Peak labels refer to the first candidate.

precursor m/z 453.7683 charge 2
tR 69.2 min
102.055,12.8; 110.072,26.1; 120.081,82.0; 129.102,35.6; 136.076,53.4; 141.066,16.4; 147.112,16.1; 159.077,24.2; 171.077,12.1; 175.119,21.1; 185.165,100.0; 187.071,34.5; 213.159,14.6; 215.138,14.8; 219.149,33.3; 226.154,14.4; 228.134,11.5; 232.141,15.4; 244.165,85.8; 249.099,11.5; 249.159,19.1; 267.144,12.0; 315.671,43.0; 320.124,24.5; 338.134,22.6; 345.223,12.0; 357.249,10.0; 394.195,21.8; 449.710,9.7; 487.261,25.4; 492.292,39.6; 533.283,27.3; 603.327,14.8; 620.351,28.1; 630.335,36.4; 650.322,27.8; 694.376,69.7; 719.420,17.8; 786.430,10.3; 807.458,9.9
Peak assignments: y1 +K (147.112), y2 +P (244.165), y3 +L (357.249), y6 +SSY (694.376), y7 +I (807.458), b2 +VI (213.159), y1-H2O (129.102), y2-H2O (226.154), a2 (185.165), internal SSY-H2O (320.124), internal SSY (338.134), imm Y (136.076)
Likeliest peptide: VISSYLPK - high, 99%
Mods: none
Molecular formula: C43H71N9O12
Protein match: Sodium- and chloride-dependent transporter XTRP3A (Slc6a20a, Q8VDB9)
Taxon: Mus musculus
Neutral mass: 905.522 Da
Residues whose order the peaks leave open: S3-Y5
Further peaks fit a co-eluting peptide: GEVQFLGR (2+, m/z 453.25): y1 (175.119), b2 (187.071), y2 (232.141), y3 (345.223), y4 (492.292), y5 (620.351), y6 (719.420)

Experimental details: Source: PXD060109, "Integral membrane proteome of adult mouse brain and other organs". The biological material was derived from Mus musculus. Recorded for this sample: genotype: wild type; material: intestine; extract: integral membrane fraction (carbonate-extracted); time: adult. Peptides were produced with trypsin as the protease.